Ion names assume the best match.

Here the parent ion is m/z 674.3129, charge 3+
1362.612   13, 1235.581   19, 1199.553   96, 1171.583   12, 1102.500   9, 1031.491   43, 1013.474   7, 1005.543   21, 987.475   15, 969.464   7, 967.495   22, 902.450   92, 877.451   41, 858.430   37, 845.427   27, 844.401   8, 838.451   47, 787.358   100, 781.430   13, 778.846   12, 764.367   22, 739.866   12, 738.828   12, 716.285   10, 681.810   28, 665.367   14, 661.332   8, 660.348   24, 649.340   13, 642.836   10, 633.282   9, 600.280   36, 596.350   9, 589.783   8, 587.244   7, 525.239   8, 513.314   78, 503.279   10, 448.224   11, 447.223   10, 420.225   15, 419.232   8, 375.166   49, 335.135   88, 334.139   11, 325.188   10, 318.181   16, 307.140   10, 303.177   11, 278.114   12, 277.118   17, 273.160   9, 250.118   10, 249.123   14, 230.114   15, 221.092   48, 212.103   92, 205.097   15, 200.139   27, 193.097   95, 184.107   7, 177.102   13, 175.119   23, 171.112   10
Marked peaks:
193.10 → a2
221.09 → b2
307.14 → a3
325.19 → internal NLP
335.14 → b3
375.17 → internal PNY
587.24 → internal PNYPD
600.28 → y10++
633.28 → y5
681.81 → y11++
716.29 → internal PNYPDE
738.83 → y12++
778.85 → y13-NH3++
787.36 → y13++
858.43 → y7
969.46 → y8-H2O
987.48 → y8
1102.50 → y9
1199.55 → y10
1362.61 → y11
Possible peptides: {"GYNLPNYPDEPKNDQEK": "high"}
Mass error: -0.3 ppm
Share of listed intensity explained: 43%
Likely also present: IGFEGGQM(+15.99)PLQR/2 at m/z 674.84, with b2 171.11, y1 175.12, y2 303.18, b3 318.18, b4 447.22, y4 513.31, y5 660.35, y7 845.43, y8 902.45, y9 1031.49, y11 1235.58

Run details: Organism: Maribacter sp. MAR_2009_72. Recorded for this sample: strain: MAR_2009_72 (DSM 29384); material: cells; medium: HaHa_100V with 0.3 g/L casamino acids; treatment: galactose; dose: 2 g/L; time: harvest at OD600 0.25. Enzymatic digestion was performed using trypsin. The measurements used Q Exactive HF as the mass spectrometer and HCD for fragmentation.